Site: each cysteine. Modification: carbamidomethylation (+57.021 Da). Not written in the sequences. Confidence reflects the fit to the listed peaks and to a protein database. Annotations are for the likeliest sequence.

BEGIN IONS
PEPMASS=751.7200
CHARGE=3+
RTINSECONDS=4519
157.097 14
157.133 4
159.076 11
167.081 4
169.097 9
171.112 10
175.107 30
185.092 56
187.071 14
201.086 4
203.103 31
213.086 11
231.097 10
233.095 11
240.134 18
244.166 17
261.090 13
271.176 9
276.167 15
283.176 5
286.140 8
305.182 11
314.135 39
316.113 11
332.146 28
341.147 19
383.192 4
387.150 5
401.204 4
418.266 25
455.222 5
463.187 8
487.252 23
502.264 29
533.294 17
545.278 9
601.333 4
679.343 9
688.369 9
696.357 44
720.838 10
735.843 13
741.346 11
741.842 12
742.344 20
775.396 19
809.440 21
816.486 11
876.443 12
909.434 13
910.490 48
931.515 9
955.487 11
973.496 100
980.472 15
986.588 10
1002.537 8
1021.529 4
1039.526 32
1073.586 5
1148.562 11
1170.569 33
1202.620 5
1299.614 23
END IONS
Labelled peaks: 276.17: y2 +TR | 502.26: y4 +PE | 601.33: y5 +V | 688.37: y6 +S | 775.40: y7 +S | 876.44: y8 +T | 973.50: y9 +P | 487.25: y9 2+ | 401.20: b4 | 741.35: b7 +PQD | 909.43: b9 +PA | 980.47: b10 +A | 955.49: y9-H2O | 383.19: b4-H2O | 1148.56: b12-H2O | 157.13: a2 | 244.17: a3 | 240.13: int PAA | 286.14: int PTS | 314.14: int SEP | 341.15: int PQD | 742.34: b7 isotope
First choice: LASEPQDPAAVSLPTSSVPETR as its M+1 isotope - high
Modified residues: none; Molecular formula: C96H158N26O36; Calculated monoisotopic mass: 2251.1332 Da; Backbone bonds with an ion: 11 of 21; Measured neutral mass: 2252.138 Da (M+1 peak); Residues whose order the peaks leave open: L1-E4, P5-D7, P8-A9, V11-L13, P19-E20, T21-R22

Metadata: Source species: Homo sapiens. Conditions of this sample: material: erythroid cells differentiated from umbilical cord blood; fraction: SCX fraction 2; method: label-free, Q Exactive. Cleaved with trypsin. The method of fragmentation was HCD.